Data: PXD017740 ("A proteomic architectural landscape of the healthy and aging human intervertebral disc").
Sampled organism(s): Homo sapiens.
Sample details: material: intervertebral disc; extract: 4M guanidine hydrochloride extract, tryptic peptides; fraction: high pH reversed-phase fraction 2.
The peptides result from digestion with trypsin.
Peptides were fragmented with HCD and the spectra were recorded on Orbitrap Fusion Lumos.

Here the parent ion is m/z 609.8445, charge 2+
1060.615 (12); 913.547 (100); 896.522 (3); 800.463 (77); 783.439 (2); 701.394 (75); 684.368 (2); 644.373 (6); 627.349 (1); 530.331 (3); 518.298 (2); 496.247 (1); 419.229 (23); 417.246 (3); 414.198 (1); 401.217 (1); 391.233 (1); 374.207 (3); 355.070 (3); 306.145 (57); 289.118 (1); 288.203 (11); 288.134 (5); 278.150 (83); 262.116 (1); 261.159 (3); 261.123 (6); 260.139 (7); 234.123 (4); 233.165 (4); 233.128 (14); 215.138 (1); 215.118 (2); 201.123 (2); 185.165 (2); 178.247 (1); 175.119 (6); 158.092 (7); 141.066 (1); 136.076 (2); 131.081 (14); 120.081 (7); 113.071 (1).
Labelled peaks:
175.119	y(1)
288.203	y(2)
417.246	y(3)
530.331	y(4)
644.373	y(5)
701.394	y(6)
800.463	y(7)
913.547	y(8)
1060.615	y(9)
306.145	b(2)
419.229	b(3)
518.298	b(4)
158.092	y(1)-NH3
627.349	y(5)-NH3
684.368	y(6)-NH3
783.439	y(7)-NH3
896.522	y(8)-NH3
288.134	b(2)-H2O
401.217	b(3)-H2O
131.081	a(1)
278.150	a(2)
391.233	a(3)
233.165	int. FL-CO
261.159	int. FL
414.198	int. GNLE
120.081	imm. F
Hits:
1. [+57.0215]-TFLVGNLEIR - 0.75
Neutral mass: 1217.674 Da